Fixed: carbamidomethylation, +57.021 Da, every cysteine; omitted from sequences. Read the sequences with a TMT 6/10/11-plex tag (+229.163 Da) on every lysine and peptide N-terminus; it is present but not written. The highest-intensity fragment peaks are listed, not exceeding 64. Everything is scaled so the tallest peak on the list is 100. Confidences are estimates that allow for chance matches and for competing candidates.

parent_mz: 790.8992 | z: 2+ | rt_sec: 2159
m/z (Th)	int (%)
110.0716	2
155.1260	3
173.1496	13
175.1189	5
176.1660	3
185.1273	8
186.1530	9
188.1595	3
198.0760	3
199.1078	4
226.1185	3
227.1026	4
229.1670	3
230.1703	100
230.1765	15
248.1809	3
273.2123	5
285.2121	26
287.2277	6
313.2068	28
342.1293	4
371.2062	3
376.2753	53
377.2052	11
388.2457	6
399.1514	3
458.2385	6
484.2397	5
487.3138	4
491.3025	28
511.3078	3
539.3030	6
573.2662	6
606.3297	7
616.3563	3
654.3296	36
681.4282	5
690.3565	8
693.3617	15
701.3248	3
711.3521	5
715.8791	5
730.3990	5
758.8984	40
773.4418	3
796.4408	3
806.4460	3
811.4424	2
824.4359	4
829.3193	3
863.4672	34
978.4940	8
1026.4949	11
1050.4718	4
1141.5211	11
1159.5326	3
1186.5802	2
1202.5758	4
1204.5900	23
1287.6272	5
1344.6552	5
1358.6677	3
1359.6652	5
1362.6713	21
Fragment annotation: y1 at 376.2753; y2 at 491.3025; y3 at 606.3297; y4 at 693.3617; y5 at 806.4460; y6 at 863.4672; y7 at 978.4940; y9 at 1204.5900; b1 at 377.2052; y9-H2O at 1186.5802; b3-CH4SO at 539.3030; b4-CH4SO at 654.3296; b5-CH4SO at 711.3521; b6-CH4SO at 824.4359; b8-CH4SO at 1026.4949; b9-CH4SO at 1141.5211; precursor-CH4SO++ at 758.8984; internal PED at 342.1293; internal PEDG at 399.1514; cleaved tag at 230.1703
First choice: M(+15.99)PEDGLSDDK
Confidence: 99%
Next best: none close
Modifications: oxidation on M1
Elemental formula: C60[13C]8H111N13[15N]2O25S
Theoretical neutral mass: 1579.7805 Da
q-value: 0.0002
From protein: Caldesmon (CALD1, Q05682)
Observed mass: 1579.784 Da

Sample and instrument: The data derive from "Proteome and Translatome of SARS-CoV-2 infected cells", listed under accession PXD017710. Sample species: Homo sapiens. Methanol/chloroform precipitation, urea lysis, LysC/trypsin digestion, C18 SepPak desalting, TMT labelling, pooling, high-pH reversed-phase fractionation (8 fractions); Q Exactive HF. Sample conditions: run type: fraction series; material: cells; fraction: 1. Protein digestion was performed with trypsin. Which instrument and fragmentation? Q Exactive HF and HCD.